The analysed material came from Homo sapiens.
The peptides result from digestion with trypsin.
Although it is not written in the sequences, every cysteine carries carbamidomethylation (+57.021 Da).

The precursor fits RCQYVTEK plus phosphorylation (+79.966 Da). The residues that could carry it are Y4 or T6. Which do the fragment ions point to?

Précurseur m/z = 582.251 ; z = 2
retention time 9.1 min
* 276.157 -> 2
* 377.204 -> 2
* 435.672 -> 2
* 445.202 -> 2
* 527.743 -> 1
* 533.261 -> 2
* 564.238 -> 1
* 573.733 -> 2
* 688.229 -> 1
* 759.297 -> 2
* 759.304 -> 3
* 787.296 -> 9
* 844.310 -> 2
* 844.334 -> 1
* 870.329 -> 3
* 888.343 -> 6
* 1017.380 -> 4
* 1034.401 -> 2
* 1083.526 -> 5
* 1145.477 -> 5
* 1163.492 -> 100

The modification sits at Y4, so the peptide is RCQY(+79.97)VTEK. The observation of y3 at 377.204, b4 at 688.229 and b5 at 787.296 is consistent with Y4 and inconsistent with T6.

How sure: very high, 99%
Fragment annotation: 276.157 is y2 | 377.204 is y3 | 435.672 is b6-H2O++ | 445.202 is b3 | 533.261 is precursor-H3PO4++ | 573.733 is precursor-NH3++ | 688.229 is b4 | 759.304 is a5 | 787.296 is b5 | 870.329 is b6-H2O | 888.343 is b6 | 1017.380 is b7 | 1163.492 is precursor